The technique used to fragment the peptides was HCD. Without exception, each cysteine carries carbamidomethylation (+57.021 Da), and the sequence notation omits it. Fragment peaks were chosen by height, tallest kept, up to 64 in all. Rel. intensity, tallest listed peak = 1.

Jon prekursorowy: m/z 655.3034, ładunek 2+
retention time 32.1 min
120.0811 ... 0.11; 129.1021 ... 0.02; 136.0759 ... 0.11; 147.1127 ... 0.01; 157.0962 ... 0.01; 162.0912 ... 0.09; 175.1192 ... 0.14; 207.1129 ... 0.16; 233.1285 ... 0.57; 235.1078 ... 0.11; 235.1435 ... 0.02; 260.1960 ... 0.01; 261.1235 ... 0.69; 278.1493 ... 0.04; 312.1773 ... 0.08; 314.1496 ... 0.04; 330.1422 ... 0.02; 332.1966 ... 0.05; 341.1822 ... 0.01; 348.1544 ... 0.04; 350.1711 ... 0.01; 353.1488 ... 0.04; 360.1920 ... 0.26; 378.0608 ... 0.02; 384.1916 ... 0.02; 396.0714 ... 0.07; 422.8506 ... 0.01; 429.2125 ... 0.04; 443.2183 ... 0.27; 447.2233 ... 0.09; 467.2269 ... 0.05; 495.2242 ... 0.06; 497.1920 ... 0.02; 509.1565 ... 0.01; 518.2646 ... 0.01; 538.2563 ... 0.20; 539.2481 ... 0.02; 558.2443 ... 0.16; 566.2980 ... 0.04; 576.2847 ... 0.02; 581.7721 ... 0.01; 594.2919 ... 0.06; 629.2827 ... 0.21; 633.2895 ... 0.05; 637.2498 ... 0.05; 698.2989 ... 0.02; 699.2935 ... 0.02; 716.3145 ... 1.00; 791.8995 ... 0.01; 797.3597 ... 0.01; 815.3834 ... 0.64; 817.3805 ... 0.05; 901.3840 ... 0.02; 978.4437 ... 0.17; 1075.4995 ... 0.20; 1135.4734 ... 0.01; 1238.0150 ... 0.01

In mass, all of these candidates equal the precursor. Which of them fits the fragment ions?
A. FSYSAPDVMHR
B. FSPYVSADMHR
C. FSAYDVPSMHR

Selected: B, FSPYVSADMHR. How many b and y ions does each candidate match? 8 for A, 14 for B and 9 for C.

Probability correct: 0.99
Assigned peaks: 175.1192 (y1), 312.1773 (y2), 443.2183 (y3), 558.2443 (y4), 629.2827 (y5), 716.3145 (y6), 815.3834 (y7), 978.4437 (y8), 1075.4995 (y9), 538.2563 (y9(2+)), 581.7721 (y10(2+)), 235.1078 (b2), 495.2242 (b4), 594.2919 (b5), 698.2989 (y6-H2O), 699.2935 (y6-NH3), 314.1496 (b3-H2O), 576.2847 (b5-H2O), 207.1129 (a2), 467.2269 (a4), 566.2980 (a5), 233.1285 (PY-CO internal), 261.1235 (PY internal), 330.1422 (SPY-H2O internal), 348.1544 (SPY internal), 350.1711 (YVS internal), 360.1920 (PYV internal), 447.2233 (SPYV internal), 518.2646 (PYVSA internal), 633.2895 (PYVSAD internal), 120.0811 (imm(F)), 136.0759 (imm(Y))